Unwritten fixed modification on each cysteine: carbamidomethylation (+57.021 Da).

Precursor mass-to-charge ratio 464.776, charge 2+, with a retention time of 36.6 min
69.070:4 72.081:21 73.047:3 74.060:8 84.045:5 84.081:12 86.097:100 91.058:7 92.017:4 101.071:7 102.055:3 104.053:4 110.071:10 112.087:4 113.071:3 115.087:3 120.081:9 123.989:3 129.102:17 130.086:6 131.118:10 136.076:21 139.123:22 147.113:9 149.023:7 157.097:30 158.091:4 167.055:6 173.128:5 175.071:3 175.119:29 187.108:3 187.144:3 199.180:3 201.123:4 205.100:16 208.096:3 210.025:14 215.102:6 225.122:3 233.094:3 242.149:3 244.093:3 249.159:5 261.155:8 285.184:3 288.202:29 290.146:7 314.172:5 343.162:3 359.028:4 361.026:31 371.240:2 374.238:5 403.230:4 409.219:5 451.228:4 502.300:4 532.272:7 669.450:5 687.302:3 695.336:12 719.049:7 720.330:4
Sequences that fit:
* IQDVVLNK (prob. 98%)
Molecular formula: C41H73N11O13
Theoretical neutral mass: 927.5389 Da
Matched intensity: 34%
Bond coverage: 4 of 7
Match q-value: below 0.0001
From protein: Trans-golgi protein gmx33-related (G4VF21)
Protein positions: 199-206
Measured neutral mass: 927.537 Da
Fragment assignments:
| m/z | ion |
|---|---|
| 72.081 | immonium V |
| 84.045 | immonium Q-NH3 |
| 84.081 | immonium K-NH3 |
| 86.097 | immonium L/I |
| 101.071 | immonium Q |
| 129.102 | y1-H2O |
| 130.086 | y1-NH3 |
| 147.113 | y1 |
| 225.122 | b2-NH3 |
| 242.149 | b2 |
| 261.155 | y2 |
| 314.172 | internal DVV |
| 343.162 | internal QDV |
| 374.238 | y3 |

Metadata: organism=Schistosoma mansoni. The sample: material: male head; time: adult, 45 days after mouse infection; sex: male. Digestion: trypsin.